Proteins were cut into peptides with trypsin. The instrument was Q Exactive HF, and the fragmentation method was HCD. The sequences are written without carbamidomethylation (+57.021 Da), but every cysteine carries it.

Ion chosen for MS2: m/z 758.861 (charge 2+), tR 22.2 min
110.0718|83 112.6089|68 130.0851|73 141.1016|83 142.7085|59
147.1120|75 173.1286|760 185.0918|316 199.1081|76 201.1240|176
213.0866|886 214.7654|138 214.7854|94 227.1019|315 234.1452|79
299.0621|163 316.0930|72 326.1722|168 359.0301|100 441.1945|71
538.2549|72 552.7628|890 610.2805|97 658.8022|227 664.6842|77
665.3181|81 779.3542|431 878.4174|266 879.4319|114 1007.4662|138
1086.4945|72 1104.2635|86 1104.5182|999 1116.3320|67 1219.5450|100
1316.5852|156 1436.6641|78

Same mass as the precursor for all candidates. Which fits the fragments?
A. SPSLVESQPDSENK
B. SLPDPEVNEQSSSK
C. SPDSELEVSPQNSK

B - SLPDPEVNEQSSSK. Number of matched b and y ions: 2 for A, 11 for B and 3 for C.

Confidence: confident
Labelled peaks: y10 1104.5182, y10 2+ 552.7628, internal-PD 213.0866, a2 173.1286, y7 779.3542, internal-PD-CO 185.0918, internal-PE 227.1019, y8 878.4174, y12 2+ 658.8022, b2 201.1240, internal-LPD 326.1722, y9 1007.4662, y11 1219.5450, y11 2+ 610.2805, y2 234.1452, internal-PE-CO 199.1081, y1 147.1120, y1-NH3 130.0851, internal-PDPEV 538.2549